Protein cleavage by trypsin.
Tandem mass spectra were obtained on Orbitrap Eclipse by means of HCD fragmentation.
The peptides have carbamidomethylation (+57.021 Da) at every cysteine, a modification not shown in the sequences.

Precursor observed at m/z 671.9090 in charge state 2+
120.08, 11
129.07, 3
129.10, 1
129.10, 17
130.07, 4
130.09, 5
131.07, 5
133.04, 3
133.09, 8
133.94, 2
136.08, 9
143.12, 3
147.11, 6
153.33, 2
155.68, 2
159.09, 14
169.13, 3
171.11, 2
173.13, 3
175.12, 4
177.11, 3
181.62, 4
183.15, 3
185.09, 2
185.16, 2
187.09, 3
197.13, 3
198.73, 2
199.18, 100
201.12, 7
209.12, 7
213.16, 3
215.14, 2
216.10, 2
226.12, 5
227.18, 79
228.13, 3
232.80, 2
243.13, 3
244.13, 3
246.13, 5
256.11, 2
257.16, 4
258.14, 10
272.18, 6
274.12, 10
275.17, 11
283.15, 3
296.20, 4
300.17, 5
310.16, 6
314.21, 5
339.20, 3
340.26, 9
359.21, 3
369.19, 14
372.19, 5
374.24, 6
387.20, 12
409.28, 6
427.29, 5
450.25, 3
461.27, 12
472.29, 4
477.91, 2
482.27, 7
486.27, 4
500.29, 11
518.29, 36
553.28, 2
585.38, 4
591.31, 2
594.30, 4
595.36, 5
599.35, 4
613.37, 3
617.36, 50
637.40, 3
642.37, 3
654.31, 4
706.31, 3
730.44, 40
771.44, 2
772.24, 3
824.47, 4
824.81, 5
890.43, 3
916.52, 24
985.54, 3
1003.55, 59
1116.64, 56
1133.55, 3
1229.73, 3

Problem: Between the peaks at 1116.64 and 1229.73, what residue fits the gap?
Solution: gap=113.09; residue=leucine or isoleucine (L/I); residue mass=113.08

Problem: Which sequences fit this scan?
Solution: IIISWIVGSVQK (99%)

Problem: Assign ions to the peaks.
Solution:
129.10: y1-H2O
130.09: y1-NH3
147.11: y1
159.09: imm. W
173.13: int IS-CO
185.16: int IV-CO
199.18: a2
201.12: int IS
213.16: int IV
226.12: int VGS-H2O
227.18: b2
228.13: int VQ
244.13: int VGS
246.13: int SW-CO
256.11: int SW-H2O
257.16: y2-H2O
258.14: y2-NH3
272.18: int WI-CO
274.12: int SW
275.17: y2
296.20: int IIS-H2O
300.17: int WI
314.21: int IIS
340.26: b3
369.19: int ISW-H2O
372.19: int GSVQ
374.24: y3
387.20: int ISW
409.28: b4-H2O
427.29: b4
450.25: y8-NH3++
461.27: y4
486.27: int SWIV
500.29: y5-H2O
518.29: y5
585.38: a5
595.36: b5-H2O
599.35: y6-H2O
613.37: b5
617.36: y6
730.44: y7
916.52: y8
985.54: y9-H2O
1003.55: y9
1116.64: y10
1229.73: y11

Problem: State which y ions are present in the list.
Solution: y1, y2, y3, y4, y5, y6, y7, y8, y9, y10 and y11.

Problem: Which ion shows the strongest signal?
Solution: That peak, m/z 199.18, is a2: the first 2 residues (II), charge 1+, minus CO.